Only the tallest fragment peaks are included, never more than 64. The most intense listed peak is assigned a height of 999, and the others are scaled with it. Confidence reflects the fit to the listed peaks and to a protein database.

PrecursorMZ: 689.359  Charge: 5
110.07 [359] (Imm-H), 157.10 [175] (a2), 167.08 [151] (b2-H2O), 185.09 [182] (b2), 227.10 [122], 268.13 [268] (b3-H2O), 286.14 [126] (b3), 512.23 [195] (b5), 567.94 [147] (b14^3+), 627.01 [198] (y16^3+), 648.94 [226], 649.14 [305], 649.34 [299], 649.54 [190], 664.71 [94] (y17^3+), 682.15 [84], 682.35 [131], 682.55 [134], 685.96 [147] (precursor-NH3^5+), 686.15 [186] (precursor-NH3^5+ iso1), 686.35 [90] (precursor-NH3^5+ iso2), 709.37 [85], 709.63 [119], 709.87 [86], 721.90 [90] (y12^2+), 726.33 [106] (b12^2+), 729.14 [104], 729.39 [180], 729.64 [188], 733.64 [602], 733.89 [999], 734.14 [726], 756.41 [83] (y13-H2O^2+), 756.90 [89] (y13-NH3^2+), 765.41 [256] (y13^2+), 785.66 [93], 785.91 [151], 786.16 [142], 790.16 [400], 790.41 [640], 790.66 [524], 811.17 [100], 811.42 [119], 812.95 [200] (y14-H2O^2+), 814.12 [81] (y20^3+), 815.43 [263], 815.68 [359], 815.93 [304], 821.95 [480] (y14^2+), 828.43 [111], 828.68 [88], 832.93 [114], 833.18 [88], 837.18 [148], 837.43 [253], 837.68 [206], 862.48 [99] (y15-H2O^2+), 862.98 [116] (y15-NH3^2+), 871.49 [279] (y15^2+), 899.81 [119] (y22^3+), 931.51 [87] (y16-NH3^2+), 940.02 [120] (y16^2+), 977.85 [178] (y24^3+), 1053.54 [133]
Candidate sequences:
- PSTPEPHEQWYVLHVLSGQENSVRDRIIR [0.90]
Mods: none; Chemical formula: C152H236N46O46; Monoisotopic mass: 3441.7542 Da; Backbone bonds with an ion: 11 of 28; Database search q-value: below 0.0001; Source protein: Transcription termination/antitermination protein NusG (nusG, B2UQY7); Measured neutral mass: 3441.759 Da; Residues the ladder does not order: P1-S2, P4-E5, P6-H7, E8-Q9, W10-V12, G18-R29

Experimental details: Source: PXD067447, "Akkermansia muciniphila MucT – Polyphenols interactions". The sample was taken from Akkermansia muciniphila ATCC BAA-835. The digest was prepared with trypsin. The instrument in this experiment was Orbitrap Exploris 480; ions were fragmented by HCD.